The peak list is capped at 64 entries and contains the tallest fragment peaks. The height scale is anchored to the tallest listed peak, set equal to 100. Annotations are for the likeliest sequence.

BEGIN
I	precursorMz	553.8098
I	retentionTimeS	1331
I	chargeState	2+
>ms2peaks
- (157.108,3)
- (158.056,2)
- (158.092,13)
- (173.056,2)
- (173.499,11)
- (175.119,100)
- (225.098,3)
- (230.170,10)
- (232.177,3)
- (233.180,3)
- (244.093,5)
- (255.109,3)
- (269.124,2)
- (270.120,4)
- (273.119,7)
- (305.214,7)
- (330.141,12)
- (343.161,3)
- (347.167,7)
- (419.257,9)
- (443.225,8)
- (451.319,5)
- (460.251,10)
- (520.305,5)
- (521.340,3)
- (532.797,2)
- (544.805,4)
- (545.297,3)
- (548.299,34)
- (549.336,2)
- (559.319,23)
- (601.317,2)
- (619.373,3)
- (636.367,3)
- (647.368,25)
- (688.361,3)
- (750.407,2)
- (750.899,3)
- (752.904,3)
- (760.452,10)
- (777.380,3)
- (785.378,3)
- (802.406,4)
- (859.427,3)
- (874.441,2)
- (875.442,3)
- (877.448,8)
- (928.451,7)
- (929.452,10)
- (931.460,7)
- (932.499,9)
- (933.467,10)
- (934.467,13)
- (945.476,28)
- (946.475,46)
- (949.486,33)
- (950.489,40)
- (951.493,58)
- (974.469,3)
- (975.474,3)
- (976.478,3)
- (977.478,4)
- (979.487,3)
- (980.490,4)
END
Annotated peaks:
m/z 175.119: y1 +R
m/z 347.167: y3 +GD
m/z 460.251: y4 +L
m/z 559.319: y5 +V
m/z 688.361: y6 +E
m/z 419.257: b1 +[+304.2071]-N
m/z 548.299: b2 +E
m/z 647.368: b3 +V
m/z 760.452: b4 +L
m/z 932.499: b6 +GD
m/z 157.108: y1-H2O
m/z 158.092: y1-NH3
m/z 273.119: y2-NH3
m/z 330.141: y3-NH3
m/z 443.225: y4-NH3
m/z 520.305: a2
m/z 619.373: a3
m/z 544.805: precursor-H2O^2
m/z 545.297: precursor-NH3^2
m/z 173.056: GD internal
m/z 305.214: cleaved tag
Proposed sequence: [+304.2071]-NEVLGDR
Assignment confidence: 95%
Theoretical neutral mass: 1105.6052 Da
Error: -0.2 ppm
Bonds covered: 5 of 6

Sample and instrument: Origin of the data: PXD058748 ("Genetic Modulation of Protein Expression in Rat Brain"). The biological source of the sample is Rattus norvegicus. Proteins were cut into peptides with trypsin. Run on Orbitrap Fusion, fragmented with HCD.